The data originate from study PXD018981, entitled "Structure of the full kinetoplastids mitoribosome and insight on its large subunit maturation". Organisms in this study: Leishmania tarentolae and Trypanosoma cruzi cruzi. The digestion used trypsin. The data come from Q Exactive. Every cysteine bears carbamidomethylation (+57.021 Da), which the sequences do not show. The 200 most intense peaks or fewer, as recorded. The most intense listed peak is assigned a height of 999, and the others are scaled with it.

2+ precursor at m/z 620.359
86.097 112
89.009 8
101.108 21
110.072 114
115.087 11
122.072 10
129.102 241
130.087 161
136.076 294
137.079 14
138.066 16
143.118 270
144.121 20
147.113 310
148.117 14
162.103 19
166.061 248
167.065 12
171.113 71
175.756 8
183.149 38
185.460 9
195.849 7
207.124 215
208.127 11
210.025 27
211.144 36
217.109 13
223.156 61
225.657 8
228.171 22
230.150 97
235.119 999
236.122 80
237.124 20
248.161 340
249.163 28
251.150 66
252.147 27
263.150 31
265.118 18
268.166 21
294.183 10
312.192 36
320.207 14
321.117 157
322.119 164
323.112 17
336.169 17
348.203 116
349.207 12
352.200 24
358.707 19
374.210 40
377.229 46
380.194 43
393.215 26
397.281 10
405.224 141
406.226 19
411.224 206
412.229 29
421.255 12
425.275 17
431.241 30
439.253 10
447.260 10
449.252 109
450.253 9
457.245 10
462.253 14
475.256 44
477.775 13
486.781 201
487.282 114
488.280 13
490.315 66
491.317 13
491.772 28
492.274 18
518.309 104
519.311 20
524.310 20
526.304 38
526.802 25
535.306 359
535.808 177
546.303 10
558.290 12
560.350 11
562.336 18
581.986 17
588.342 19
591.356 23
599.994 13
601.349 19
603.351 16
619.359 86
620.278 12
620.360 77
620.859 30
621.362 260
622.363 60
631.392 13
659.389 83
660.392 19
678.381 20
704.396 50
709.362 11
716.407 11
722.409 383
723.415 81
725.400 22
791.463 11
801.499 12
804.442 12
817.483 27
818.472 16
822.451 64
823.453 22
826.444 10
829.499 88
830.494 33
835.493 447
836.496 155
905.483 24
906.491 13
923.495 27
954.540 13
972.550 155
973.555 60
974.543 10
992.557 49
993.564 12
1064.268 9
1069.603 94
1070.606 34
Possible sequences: {"GLPHITPIYTK": 0.99}
Calculated mass: 1238.7023 Da; Bond coverage: 8 of 10; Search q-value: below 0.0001; Protein: Uncharacterized protein (LtaPh_1612200, A0A640KCQ4); Protein positions: 97-107; Taxon: Leishmania tarentolae; Neutral mass: 1238.703 Da
Peak annotations:
86.097	imm. L/I
101.108	imm. K
110.072	imm. H
129.102	y1-18
130.087	y1-17
136.076	imm. Y
137.079	imm. Y M+1
143.118	a2
144.121	a2 M+1
147.113	y1
148.117	y1 M+1
171.113	b2
183.149	internal LP-28
207.124	internal PH-28
208.127	internal PH-28 M+1
211.144	internal LP
223.156	internal HI-28
230.150	y2-18
235.119	internal PH
236.122	internal PH M+1
237.124	internal YT-28
248.161	y2
249.163	y2 M+1
251.150	internal HI
265.118	internal YT
268.166	b3
294.183	internal ITP-18
312.192	internal ITP
348.203	internal LPH
349.207	internal LPH M+1
352.200	internal HIT
358.707	b7^2
374.210	internal PIY
377.229	a4
393.215	y3-18
405.224	b4
406.226	b4 M+1
411.224	y3
412.229	y3 M+1
425.275	internal ITPI
449.252	internal PHIT
450.253	internal PHIT M+1
475.256	internal TPIY
477.775	y8-18^2
486.781	y8^2
487.282	y8^2 M+1
490.315	a5
491.317	a5 M+1
518.309	b5
519.311	b5 M+1
524.310	y4
526.304	y9-18^2
526.802	y9-18^2 M+1
535.306	y9^2
535.808	y9^2 M+1
546.303	internal PHITP
601.349	b6-18
603.351	y5-18
620.360	parent^2
620.859	parent^2 M+1
659.389	internal PHITPI
660.392	internal PHITPI M+1
704.396	y6-18
716.407	b7
722.409	y6
723.415	y6 M+1
801.499	a8
817.483	y7-18
818.472	y7-17
829.499	b8
835.493	y7
836.496	y7 M+1
954.540	y8-18
972.550	y8
973.555	y8 M+1
974.543	b9-18
992.557	b9
993.564	b9 M+1
1069.603	y9
1070.606	y9 M+1